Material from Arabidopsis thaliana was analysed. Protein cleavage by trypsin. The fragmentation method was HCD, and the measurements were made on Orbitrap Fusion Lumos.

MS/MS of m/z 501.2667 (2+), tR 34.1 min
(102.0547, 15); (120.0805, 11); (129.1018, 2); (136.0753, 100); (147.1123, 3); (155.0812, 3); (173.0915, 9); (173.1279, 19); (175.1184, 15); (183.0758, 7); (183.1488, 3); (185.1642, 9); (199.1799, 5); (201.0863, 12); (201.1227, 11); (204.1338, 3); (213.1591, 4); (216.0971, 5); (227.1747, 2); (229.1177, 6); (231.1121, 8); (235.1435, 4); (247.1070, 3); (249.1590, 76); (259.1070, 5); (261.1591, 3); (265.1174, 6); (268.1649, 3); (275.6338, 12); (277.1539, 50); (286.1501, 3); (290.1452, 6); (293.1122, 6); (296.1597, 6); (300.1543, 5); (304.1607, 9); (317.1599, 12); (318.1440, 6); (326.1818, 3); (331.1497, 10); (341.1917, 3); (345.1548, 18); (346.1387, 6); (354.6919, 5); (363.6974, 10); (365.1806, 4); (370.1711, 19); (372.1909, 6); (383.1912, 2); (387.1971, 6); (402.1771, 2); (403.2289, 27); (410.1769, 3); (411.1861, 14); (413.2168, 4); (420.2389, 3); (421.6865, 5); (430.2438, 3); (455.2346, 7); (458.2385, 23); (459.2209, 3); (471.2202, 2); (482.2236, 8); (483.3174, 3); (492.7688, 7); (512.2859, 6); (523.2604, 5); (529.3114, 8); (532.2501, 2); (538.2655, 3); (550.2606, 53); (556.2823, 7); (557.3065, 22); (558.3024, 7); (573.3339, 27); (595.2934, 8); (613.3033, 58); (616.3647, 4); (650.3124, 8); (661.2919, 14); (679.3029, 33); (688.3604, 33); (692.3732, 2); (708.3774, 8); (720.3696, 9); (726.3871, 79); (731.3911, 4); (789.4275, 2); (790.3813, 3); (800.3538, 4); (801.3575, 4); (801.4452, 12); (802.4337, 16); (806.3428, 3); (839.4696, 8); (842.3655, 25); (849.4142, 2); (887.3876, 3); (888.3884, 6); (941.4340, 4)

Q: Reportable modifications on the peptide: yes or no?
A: No, none to report.

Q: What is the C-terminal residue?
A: Arginine, symbol R.

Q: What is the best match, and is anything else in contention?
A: EALDAVIDR [very high, 99%]

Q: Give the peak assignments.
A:
- 175.1184: y1+
- 290.1452: y2+
- 403.2289: y3+
- 573.3339: y5+
- 688.3604: y6+
- 801.4452: y7+
- 201.0863: b2+
- 183.0758: b2-H2O+
- 296.1597: b3-H2O+
- 411.1861: b4-H2O+
- 482.2236: b5-H2O+
- 102.0547: a1+
- 173.0915: a2+
Probably mixed in: YLIGTGGHGK, charge 2, m/z 501.77; its peaks: y1+ 147.1123, y2+ 204.1338, b2+ 277.1539, y3+ 341.1917, y5+ 455.2346, y6+ 556.2823, y7+ 613.3033, y8+ 726.3871, y9+ 839.4696